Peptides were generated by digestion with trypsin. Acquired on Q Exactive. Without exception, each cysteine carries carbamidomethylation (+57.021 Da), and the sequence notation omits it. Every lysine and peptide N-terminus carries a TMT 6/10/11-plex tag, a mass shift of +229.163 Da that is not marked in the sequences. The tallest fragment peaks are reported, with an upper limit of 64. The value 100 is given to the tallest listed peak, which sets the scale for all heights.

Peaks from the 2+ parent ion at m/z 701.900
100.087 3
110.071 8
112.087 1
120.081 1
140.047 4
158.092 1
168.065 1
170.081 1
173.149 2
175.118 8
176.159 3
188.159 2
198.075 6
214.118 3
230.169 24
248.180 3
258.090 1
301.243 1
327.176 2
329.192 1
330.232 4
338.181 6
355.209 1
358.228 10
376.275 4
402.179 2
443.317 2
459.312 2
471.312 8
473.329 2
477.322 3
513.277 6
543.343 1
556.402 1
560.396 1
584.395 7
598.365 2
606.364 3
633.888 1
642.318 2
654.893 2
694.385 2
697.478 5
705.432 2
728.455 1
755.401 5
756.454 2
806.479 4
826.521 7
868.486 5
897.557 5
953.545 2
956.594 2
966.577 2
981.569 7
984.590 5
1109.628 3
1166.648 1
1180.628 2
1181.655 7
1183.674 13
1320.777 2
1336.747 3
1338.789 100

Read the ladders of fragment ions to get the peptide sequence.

The precursor m/z of 701.900 at charge 2+ translates to a neutral mass of 1401.785 Da.

b series from the N-terminal end, starting value H+ (1.007):
b1 358.228: +357.221 = Q with the terminal +229.16
b2 471.312: +113.084 = L/I
b3 584.395: +113.083 = L/I
b4 697.478: +113.083 = L/I
b5 826.521: +129.043 = E
b6 897.557: +71.036 = A
b7 984.590: +87.033 = S
Delta mass, final b ion to full peptide (MH+ minus water): 400.19 = a gap, left open

From these steps alone: QLLLEAS[gap 400.19]. Any L could be I.

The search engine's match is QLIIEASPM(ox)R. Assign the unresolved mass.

Gap 400.19 -> PM(ox)R (400.189)
The whole peptide comes to 1401.785 Da, against 1401.785 measured.

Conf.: 99%
Peak identities:
  230.169 whole tag
  358.228 b_1
  471.312 b_2
  175.118 y_1
  584.395 b_3
  981.569 y_9-64
  826.521 b_5
  513.277 y_5-64
  984.590 b_7
  897.557 b_6
  697.478 b_4
  868.486 y_8-64
  755.401 y_7-64
  330.232 a_1
  642.318 y_6-64
  402.179 y_3-17
  956.594 a_7
  443.317 a_2
  966.577 b_7-18
  112.087 Imm-R-17
  355.209 y_3-64
  158.092 y_1-17
  556.402 a_3